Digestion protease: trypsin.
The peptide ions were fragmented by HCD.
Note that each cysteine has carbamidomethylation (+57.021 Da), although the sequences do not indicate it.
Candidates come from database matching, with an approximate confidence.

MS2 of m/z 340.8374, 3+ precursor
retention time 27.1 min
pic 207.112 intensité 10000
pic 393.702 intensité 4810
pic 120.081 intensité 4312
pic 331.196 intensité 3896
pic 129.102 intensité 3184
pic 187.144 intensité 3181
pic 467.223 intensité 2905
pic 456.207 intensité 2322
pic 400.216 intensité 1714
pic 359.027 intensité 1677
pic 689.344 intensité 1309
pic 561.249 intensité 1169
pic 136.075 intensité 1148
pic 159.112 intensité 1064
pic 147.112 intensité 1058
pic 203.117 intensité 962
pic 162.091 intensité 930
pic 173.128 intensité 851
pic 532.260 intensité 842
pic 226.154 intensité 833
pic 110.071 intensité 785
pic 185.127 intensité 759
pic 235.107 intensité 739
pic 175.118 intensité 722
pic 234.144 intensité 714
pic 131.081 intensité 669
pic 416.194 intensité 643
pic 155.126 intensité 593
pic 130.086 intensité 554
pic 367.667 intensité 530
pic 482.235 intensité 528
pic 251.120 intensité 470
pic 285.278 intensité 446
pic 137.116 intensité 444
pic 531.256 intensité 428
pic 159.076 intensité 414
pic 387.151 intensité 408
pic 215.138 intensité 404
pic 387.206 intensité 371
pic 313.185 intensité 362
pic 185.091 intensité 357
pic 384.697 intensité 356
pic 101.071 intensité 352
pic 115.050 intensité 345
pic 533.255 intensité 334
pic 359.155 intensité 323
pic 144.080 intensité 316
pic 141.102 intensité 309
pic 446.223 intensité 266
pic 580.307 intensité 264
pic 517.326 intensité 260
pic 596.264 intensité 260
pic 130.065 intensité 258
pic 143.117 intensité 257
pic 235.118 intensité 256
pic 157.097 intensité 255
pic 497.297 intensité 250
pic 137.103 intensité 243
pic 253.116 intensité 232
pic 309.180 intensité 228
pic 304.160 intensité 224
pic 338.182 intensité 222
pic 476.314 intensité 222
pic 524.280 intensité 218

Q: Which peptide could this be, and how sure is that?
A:
1. SFPKDDPSK - 99%

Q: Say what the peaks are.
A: y1 = 147.112 | y2 = 234.144 | y3 = 331.196 | y4 = 446.223 | y5 = 561.249 | y6 = 689.344 | y7++ = 393.702 | b2 = 235.107 | y1-H2O = 129.102 | y1-NH3 = 130.086 | y3-H2O = 313.185 | y3-H2O++ = 157.097 | y7-H2O++ = 384.697 | a2 = 207.112 | int PS = 185.091 | int PK = 226.154 | int KDD = 359.155 | int PKDD = 456.207 | immonium F = 120.081

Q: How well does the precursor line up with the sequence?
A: A theoretical m/z of 340.8381 puts the error at -2.0 ppm.